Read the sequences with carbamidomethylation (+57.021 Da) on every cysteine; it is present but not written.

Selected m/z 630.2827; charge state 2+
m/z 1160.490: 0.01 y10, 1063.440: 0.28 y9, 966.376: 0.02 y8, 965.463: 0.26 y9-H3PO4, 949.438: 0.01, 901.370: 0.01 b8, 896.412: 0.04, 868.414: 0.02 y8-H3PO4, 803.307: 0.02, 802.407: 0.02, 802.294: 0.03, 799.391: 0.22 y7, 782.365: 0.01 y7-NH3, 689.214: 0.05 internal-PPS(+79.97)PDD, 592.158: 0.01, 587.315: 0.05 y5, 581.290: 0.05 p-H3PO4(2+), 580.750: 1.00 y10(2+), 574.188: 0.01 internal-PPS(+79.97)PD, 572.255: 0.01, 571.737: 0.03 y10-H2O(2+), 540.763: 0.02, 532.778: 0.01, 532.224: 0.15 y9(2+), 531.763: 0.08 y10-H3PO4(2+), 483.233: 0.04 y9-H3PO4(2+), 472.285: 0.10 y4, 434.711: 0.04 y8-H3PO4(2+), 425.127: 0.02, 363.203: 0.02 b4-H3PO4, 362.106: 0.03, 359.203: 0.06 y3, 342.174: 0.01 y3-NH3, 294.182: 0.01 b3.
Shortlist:
1) VPPS(+79.97)PDDLPSR (prob. 0.99)
Modified residues: phosphorylation on S4 | Monoisotopic mass: 1258.5595 Da | Mass error: -6.9 ppm | Bond coverage: 7 of 10 | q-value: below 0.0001 | Protein's organism: Homo sapiens | Neutral mass: 1258.551 Da

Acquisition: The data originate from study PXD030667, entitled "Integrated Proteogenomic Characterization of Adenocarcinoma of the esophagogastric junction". Source organism: Homo sapiens. The peptides result from digestion with trypsin. For these measurements the instrument was autoflex.